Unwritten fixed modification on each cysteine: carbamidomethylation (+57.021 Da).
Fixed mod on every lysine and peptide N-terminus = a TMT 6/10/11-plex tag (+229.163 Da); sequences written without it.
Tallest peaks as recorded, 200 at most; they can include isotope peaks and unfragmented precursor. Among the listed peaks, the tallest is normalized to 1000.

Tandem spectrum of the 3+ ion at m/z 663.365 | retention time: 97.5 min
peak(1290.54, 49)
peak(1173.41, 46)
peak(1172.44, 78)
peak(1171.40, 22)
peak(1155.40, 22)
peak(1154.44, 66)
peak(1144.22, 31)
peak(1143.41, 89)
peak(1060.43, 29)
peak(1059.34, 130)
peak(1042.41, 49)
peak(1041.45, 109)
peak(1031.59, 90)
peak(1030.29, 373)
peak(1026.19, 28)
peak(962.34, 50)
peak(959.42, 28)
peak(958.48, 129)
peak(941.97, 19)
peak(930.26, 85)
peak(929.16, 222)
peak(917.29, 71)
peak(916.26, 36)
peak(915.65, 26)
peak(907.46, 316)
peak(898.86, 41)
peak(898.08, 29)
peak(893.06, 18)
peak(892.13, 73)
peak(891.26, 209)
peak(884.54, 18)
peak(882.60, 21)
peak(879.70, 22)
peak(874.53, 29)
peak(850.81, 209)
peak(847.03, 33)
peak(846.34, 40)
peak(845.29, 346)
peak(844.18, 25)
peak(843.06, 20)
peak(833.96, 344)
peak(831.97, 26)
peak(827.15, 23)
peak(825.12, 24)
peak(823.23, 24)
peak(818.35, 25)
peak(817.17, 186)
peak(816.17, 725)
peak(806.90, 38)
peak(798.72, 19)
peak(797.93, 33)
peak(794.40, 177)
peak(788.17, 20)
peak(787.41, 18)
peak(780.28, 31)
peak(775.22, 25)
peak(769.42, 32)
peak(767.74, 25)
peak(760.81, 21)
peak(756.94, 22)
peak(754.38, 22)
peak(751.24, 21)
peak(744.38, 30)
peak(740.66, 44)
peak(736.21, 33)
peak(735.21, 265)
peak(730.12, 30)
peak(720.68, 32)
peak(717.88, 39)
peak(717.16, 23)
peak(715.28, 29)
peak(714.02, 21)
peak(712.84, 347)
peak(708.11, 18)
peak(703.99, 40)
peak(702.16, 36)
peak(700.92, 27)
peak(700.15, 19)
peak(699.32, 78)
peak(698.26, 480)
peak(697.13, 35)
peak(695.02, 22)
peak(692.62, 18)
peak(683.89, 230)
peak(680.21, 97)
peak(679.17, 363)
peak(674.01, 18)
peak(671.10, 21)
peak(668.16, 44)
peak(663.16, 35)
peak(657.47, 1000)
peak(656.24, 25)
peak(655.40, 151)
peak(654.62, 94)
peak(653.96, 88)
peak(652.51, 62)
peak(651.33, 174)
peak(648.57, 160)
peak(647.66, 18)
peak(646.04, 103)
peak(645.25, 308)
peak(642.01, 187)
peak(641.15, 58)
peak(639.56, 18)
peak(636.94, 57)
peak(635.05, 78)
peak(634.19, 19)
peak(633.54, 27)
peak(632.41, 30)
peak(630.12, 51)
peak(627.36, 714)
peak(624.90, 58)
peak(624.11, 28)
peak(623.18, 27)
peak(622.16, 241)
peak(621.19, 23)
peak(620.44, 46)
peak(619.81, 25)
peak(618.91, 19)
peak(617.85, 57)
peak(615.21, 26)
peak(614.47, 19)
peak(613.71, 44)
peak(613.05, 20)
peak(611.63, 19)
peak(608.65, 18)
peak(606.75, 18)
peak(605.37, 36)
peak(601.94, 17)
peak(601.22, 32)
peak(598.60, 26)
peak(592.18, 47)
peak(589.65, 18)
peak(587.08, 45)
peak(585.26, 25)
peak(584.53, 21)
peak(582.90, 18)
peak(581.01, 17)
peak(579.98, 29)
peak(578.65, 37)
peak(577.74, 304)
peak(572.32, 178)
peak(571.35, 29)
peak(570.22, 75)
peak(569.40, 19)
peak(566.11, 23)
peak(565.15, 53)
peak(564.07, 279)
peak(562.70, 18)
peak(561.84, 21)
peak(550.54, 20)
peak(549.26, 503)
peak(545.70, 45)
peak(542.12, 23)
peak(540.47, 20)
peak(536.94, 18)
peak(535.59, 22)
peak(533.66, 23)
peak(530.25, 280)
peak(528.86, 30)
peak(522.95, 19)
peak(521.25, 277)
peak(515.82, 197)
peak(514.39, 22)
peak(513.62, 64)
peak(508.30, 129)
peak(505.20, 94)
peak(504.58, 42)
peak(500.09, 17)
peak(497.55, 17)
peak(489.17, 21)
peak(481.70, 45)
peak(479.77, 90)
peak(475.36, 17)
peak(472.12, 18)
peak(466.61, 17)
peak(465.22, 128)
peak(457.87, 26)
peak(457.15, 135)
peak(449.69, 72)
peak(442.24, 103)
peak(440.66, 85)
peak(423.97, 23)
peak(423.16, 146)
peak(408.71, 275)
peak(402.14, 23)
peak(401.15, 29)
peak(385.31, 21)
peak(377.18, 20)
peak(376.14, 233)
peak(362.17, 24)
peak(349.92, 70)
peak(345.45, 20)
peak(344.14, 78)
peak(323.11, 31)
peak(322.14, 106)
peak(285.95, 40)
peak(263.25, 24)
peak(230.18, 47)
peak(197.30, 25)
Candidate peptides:
1. VIPETEQAGVLNWFR, probability 0.99
Elemental formula: C89[13C]4H143N22[15N]O25; Calculated mass: 1987.0730 Da; Matched intensity: 35%; Bond coverage: 10 of 14; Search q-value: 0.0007; Protein: Molybdate-anion transporter (Mfsd5, Q921Y4); Position in protein: 368-382; Measured neutral mass: 1987.073 Da; Order not fixed by the main ion series: V1-I2, P3-T5, E6-Q7
Peak identities:
m/z 322.14: y2 +FR
m/z 508.30: y3 +W
m/z 622.16: y4 +N
m/z 735.21: y5 +L
m/z 891.26: y7 +GV
m/z 962.34: y8 +A
m/z 442.24: b2 +VI
m/z 769.42: b5 +PET
m/z 549.26: b8^2 +EQA
m/z 1154.44: b9 +G
m/z 577.74: b9^2
m/z 627.36: b10^2 +V
m/z 683.89: b11^2 +L
m/z 833.96: b13^2 +NW
m/z 907.46: b14^2 +F
m/z 816.17: y6-H2O
m/z 521.25: b3-H2O
m/z 657.47: p-H2O^3
m/z 623.18: y4+i
m/z 736.21: y5+i
m/z 817.17: y6-H2O+i
m/z 892.13: y7+i
m/z 1155.40: b9+i

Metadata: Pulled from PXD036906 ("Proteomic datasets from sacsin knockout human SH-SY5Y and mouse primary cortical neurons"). Origin (species): Mus musculus. Enzyme used for proteolysis: trypsin. The fragmentation method was CID. Fragments were measured at unit resolution, so match them within 0.5 m/z.